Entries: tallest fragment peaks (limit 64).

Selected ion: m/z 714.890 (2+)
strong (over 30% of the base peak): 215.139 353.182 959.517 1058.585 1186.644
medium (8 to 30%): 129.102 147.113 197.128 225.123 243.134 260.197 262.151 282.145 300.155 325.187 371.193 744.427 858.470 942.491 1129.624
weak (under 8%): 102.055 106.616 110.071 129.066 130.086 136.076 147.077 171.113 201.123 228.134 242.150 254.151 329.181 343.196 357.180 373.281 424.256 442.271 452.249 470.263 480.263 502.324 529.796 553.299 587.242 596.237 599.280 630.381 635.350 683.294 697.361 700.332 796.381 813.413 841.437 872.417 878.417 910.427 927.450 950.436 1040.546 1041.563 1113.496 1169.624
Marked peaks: 959.517 (y8), 215.139 (a2), 1186.644 (y11), 1058.585 (y9), 353.182 (b4-18), 858.470 (y7), 282.145 (b3-18), 129.102 (y1-18), 147.113 (y1), 371.193 (b4), 300.155 (b3), 225.123 (b2-18), 744.427 (y6), 243.134 (b2), 942.491 (y8-17), 260.197 (y2), 1129.624 (y10), 373.281 (y3), 502.324 (y4), 130.086 (y1-17), 1169.624 (y11-17), 102.055 (a1), 343.196 (a4), 228.134 (int(GAV)), 480.263 (y8(2+)), 1041.563 (y9-17), 129.066 (int(GA)), 630.381 (y5), 553.299 (b6-18), 470.263 (b5), 927.450 (b9), 201.123 (int(VT)), 529.796 (y9(2+)), 910.427 (b9-17), 841.437 (y7-17), 329.181 (int(GAVT)), 171.113 (int(IG)), 452.249 (b5-18), 242.150 (int(IGA))
Top hit: EIGAVTNNQELIK (0.99)
Mods: none | Molecular formula: C61H105N17O22 | Monoisotopic mass: 1427.7620 Da | Explained intensity: 81% | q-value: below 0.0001 | Protein's organism: Cellulophaga lytica | Observed mass: 1427.765 Da | Stretches of unproven order: E1-I2

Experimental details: The study covers Cellulophaga lytica and Pseudosulfitobacter pseudonitzschiae. The sample: material: cells from agar colonies; medium: RMAR agar (1.2% agar). Proteolysis: trypsin. Instrument and fragmentation method: Orbitrap Exploris 480, HCD.